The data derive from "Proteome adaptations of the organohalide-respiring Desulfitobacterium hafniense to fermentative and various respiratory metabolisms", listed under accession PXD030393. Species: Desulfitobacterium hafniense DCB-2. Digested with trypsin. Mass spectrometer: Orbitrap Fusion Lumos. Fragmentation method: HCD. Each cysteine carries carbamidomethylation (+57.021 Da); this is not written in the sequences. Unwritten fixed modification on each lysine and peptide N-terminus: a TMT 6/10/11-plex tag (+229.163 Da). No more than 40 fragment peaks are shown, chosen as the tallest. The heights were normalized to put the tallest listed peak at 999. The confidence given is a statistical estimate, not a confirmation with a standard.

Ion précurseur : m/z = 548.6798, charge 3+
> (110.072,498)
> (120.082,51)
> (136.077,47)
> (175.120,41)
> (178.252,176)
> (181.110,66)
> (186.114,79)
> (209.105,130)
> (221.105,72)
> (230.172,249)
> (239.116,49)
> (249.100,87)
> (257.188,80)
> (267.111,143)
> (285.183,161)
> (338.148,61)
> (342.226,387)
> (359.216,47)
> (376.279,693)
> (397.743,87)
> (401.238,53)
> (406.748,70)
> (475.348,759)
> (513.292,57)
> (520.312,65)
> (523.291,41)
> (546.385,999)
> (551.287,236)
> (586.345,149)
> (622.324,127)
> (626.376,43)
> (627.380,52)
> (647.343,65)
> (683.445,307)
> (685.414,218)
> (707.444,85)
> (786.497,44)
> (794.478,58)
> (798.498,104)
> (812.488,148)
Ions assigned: 376.279 -> y1 | 475.348 -> y2 | 546.385 -> y3 | 586.345 -> b3 | 685.414 -> b4 | 798.498 -> b5 | 230.172 -> tag ion
Peptide matches: {"VQEVIAGTAAVK": "99%"}
Mods: only the fixed ones
Theoretical neutral mass: 1643.0024 Da
Precursor mass error: +9.2 ppm
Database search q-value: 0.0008
From protein: CoA-substrate-specific enzyme activase (Dhaf_2933, B8FYN3)
Observed mass: 1643.018 Da
Order taken from the database: V1-E3, A6-A9